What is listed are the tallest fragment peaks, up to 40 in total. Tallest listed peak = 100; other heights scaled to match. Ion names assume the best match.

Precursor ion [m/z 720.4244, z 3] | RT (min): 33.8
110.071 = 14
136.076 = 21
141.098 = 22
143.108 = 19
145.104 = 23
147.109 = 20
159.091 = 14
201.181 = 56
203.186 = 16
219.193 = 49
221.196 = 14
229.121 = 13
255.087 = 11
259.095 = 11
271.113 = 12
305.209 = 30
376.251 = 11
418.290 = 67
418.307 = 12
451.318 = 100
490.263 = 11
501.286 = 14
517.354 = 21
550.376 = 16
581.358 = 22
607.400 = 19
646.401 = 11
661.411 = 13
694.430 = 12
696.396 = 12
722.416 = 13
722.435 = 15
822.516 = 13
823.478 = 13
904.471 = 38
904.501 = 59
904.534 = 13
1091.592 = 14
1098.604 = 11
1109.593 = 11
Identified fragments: 305.21 -> intact tag | 418.29 -> b1+ | 451.32 -> y1+ | 517.35 -> b2+ | 550.38 -> y2+ | 607.40 -> y3+ | 661.41 -> b4+ | 722.44 -> y4+ | 904.50 -> b7+ | 1098.60 -> b9+
Sequence: (+304.21)-IVSGAN(+0.98)GPPLLIN(+0.98)GVK(+304.21), 95%
Mods: an iTRAQ 8-plex tag on the N-terminus, deamidation on N6, deamidation on N13 and an iTRAQ 8-plex tag on K16
Measured neutral mass: 2158.251 Da
Order not fixed by the main ion series: S3-G4, A5-G7

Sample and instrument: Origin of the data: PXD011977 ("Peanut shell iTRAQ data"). Sample: Arachis hypogaea. Sample conditions: run type: fraction series; material: shell; extract: high-pH reversed-phase peptide fraction; itraq channels: mixed treatment conditions. The protease used was trypsin. Which instrument? TripleTOF 5600.